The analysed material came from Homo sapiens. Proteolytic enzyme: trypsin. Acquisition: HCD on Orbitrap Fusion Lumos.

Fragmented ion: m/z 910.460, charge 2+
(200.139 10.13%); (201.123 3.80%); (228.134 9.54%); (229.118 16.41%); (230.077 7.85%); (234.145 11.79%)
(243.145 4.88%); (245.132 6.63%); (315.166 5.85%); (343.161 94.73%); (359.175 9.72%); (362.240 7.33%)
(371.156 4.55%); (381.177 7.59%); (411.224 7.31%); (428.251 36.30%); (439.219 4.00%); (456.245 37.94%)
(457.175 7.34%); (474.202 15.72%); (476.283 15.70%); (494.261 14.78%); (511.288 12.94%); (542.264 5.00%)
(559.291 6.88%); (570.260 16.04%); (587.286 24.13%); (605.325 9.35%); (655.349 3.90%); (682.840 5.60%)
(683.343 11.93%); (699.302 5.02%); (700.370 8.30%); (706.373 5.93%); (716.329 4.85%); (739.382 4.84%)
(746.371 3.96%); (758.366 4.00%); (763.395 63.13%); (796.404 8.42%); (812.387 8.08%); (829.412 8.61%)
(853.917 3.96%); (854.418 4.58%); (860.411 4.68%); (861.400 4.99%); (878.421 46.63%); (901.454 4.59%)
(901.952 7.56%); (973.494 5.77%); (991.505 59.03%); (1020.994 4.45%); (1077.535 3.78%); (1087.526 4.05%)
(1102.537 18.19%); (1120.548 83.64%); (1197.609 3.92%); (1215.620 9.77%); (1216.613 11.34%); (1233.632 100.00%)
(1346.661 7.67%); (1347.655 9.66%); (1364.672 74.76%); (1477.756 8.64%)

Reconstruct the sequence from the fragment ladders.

The precursor has m/z 910.460 and charge 2+, which gives a neutral mass of 1818.905 Da.

y ions read from the C-terminal end; the starting point is water plus a proton (19.018):
y2 234.145: +215.127 = a gap that could be K + S
y3 362.240: +128.095 = K
y4 476.283: +114.043 = N
y5 605.325: +129.042 = E
y6 706.373: +101.048 = T
y7 763.395: +57.022 = G
y8 878.421: +115.026 = D
y9 991.505: +113.084 = L/I
y10 1120.548: +129.043 = E
y11 1233.632: +113.084 = L/I
y12 1364.672: +131.040 = M
y13 1477.756: +113.084 = L/I
Gap from the last y ion to MH+: 342.16 = a gap, not read here

b series, reading in from the N-terminus, initial value a proton (1.007):
b2 229.118: +228.111 = a gap that could be D + L/I, or E + V, or M + P
b3 343.161: +114.043 = N
b4 456.245: +113.084 = L/I
b5 587.286: +131.041 = M
b6 700.370: +113.084 = L/I
b7 829.412: +129.042 = E

That gives (228.111 Da)NLMLELDGTENK(215.127 Da); these steps do not settle the rest. L stands for leucine or isoleucine, which have the same mass.

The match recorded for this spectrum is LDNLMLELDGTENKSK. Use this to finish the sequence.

228.111 Da is LD, whose residues add up to 228.111.
215.127 Da is SK, whose residues add up to 215.127.
Whole peptide: calculated 1818.903 Da, measured 1818.905.

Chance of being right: 99%
Peaks accounted for: int NL-CO = 200.139, a2 = 201.123, int NL = 228.134, b2 = 229.118, int DN = 230.077, y2 = 234.145, int NK = 243.145, int LM = 245.132, a3 = 315.166, b3 = 343.161, int NLM = 359.175, y3 = 362.240, a4 = 428.251, b4-NH3 = 439.219, b4 = 456.245, int DNLM = 474.202, y4 = 476.283, a5 = 559.291, b5-NH3 = 570.260, b5 = 587.286, y5 = 605.325, y12++ = 682.840, b6-NH3 = 683.343, b6 = 700.370, y6 = 706.373, y13++ = 739.382, y7-NH3 = 746.371, y7 = 763.395, y14++ = 796.404, b7-NH3 = 812.387, b7 = 829.412, y15++ = 853.917, y15++ 13C = 854.418, y8-H2O = 860.411, y8-NH3 = 861.400, y8 = 878.421, p-H2O++ = 901.454, p-NH3++ = 901.952, y9-H2O = 973.494, y9 = 991.505, y10-H2O = 1102.537, y10 = 1120.548, y11-H2O = 1215.620, y11-NH3 = 1216.613, y11 = 1233.632, y12-H2O = 1346.661, y12-NH3 = 1347.655, y12 = 1364.672, y13 = 1477.756